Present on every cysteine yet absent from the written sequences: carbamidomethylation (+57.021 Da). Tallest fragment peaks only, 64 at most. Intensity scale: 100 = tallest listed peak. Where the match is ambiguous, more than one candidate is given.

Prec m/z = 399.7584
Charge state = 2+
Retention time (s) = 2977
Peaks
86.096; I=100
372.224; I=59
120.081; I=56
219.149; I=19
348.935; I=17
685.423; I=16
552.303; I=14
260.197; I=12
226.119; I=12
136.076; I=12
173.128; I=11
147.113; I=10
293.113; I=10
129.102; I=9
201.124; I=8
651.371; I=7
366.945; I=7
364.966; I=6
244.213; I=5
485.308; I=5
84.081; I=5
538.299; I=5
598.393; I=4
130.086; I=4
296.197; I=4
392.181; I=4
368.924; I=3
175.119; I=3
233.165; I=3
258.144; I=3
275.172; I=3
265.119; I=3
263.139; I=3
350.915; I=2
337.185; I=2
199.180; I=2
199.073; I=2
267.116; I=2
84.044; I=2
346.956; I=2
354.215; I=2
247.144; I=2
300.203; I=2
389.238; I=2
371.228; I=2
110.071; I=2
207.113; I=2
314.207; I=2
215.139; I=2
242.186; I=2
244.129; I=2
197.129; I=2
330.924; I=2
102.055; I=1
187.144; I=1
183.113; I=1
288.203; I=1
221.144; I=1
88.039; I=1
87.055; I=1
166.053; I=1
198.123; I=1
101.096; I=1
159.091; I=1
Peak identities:
| m/z | ion |
|---|---|
| 147.11 | y(1) |
| 275.17 | y(2) |
| 372.22 | y(3) |
| 485.31 | y(4) |
| 598.39 | y(5) |
| 685.42 | y(6) |
| 201.12 | b(2) |
| 314.21 | b(3) |
| 129.10 | y(1)-H2O |
| 130.09 | y(1)-NH3 |
| 258.14 | y(2)-NH3 |
| 354.22 | y(3)-H2O |
| 183.11 | b(2)-H2O |
| 296.20 | b(3)-H2O |
| 173.13 | a(2) |
| 198.12 | internal-PQ-CO |
| 226.12 | internal-PQ |
| 84.04 | imm. Q-NH3 |
| 84.08 | imm. K-NH3 |
| 86.10 | imm. L/I |
Putative IDs:
1. ISLIPQK (very high)
Mods: none | Theoretical neutral mass: 797.5011 Da | Mass error: +1.4 ppm | Cleavages seen: 6 of 6 | Source protein: Wntless-like transmembrane domain-containing protein (EHI_179320, C4M9X2) | Location: 100-106 | Taxon: Entamoeba histolytica | Observed mass: 797.502 Da

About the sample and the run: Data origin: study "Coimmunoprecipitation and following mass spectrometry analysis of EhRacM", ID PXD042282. Species of origin: Entamoeba histolytica HM-1:IMSS. Sample details: strain: HM-1:IMSS; material: trophozoites; genotype: empty vector (pEhEx-HA mock); treatment: DSP crosslinking; medium: BIS medium; extract: anti-HA co-immunoprecipitation eluate. Proteins were subjected to digestion with trypsin. Spectrometer: Orbitrap Fusion Lumos.